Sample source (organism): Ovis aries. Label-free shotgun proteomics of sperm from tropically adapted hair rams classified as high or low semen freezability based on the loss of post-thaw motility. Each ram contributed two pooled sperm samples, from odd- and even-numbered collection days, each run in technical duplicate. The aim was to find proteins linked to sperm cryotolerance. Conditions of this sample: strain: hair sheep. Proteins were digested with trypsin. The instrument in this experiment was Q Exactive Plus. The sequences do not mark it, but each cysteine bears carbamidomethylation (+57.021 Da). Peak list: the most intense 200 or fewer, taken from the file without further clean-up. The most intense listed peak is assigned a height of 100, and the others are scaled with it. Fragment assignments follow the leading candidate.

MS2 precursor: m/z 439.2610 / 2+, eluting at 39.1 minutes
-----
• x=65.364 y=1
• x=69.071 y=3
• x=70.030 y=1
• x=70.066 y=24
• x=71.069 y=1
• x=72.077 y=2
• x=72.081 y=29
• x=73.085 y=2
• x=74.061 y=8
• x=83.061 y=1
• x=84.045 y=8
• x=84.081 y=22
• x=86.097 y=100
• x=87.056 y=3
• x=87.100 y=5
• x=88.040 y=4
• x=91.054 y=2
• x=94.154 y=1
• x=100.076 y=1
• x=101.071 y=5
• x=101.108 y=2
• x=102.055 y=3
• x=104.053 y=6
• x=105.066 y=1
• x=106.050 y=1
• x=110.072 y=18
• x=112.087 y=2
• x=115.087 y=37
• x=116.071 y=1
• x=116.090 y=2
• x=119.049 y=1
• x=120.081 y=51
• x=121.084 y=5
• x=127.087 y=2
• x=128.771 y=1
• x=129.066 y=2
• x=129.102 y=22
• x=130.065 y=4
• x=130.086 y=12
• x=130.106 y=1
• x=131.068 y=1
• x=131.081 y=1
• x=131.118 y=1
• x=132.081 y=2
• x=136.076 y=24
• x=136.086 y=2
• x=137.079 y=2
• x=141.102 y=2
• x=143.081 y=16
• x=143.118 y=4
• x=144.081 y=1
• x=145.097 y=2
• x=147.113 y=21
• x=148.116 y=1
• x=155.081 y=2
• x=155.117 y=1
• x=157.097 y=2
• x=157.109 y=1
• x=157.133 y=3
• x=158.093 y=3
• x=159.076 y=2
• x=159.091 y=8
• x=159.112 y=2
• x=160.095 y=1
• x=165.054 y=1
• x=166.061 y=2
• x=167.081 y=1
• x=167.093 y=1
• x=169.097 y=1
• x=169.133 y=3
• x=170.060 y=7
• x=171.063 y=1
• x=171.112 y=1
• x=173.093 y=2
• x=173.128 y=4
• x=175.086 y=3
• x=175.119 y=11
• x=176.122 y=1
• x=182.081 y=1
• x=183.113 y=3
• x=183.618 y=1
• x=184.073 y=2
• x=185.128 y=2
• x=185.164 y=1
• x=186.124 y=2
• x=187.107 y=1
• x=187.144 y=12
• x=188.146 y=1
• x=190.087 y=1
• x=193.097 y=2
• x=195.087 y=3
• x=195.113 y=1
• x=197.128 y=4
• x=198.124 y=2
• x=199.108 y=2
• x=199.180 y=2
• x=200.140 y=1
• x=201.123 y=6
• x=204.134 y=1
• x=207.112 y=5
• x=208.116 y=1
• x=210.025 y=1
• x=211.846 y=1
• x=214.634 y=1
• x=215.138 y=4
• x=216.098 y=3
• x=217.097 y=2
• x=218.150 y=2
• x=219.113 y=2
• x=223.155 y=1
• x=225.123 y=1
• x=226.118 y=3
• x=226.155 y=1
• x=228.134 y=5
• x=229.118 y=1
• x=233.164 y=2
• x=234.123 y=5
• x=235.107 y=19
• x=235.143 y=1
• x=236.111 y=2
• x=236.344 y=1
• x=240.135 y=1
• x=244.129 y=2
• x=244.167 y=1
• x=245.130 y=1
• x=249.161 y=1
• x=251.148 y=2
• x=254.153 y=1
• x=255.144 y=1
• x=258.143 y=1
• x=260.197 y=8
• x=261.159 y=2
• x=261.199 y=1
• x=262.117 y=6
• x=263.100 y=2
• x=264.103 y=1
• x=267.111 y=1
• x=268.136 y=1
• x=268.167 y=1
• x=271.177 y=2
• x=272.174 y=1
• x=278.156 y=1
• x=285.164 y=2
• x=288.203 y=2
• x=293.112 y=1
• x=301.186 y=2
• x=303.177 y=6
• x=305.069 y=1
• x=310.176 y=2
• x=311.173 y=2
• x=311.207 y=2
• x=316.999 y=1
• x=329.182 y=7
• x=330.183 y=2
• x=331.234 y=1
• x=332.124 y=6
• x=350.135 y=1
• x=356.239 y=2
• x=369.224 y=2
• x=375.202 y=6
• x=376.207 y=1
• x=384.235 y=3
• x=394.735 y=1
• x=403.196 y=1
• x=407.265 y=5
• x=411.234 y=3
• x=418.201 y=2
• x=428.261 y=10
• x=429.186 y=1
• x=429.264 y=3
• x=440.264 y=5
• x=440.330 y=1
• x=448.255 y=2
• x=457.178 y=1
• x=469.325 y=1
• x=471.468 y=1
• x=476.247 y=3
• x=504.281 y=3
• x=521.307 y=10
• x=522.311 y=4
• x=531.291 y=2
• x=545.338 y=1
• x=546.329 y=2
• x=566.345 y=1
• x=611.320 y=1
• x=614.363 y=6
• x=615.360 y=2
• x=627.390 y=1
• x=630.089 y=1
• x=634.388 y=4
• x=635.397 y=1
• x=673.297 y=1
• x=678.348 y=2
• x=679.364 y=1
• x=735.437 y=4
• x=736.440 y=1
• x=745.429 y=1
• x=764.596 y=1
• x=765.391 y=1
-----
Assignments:
ion	m/z
y1 +K	147.113
y2 +L	260.197
y3 +F	407.265
y4 +N	521.307
y4++	261.159
y5 +I	634.388
y6 +T	735.437
b2 +AA	143.081
b3 +T	244.129
y1-H2O	129.102
y1-NH3	130.086
y4-NH3	504.281
y7-H2O++	394.735
b3-H2O	226.118
a2	115.087
internal TIN-H2O	311.173
internal TIN	329.182
internal INF	375.202
internal TINF	476.247
T immonium	74.061
K-NH3 immonium	84.081
L/I immonium	86.097
N immonium	87.056
K immonium	101.108
F immonium	120.081
L/I immonium isotope	87.100
a2 isotope	116.090
F immonium isotope	121.084
y1-H2O isotope	130.106
y1 isotope	148.116
y2 isotope	261.199
internal TIN isotope	330.183
internal INF isotope	376.207
y4 isotope	522.311
y5 isotope	635.397
y6 isotope	736.440
Peptide candidates:
1) AATINFLK (0.99)
Mods: none | Monoisotopic mass: 876.5069 Da | Explained intensity: 45% | Bond coverage: 6 of 7 | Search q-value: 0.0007 | Source protein: Leucine zipper protein 2 (LUZP2, A0AC11CNN8) | Protein's organism: Ovis aries | Observed mass: 876.507 Da | Cleavage: one end was not made by the enzyme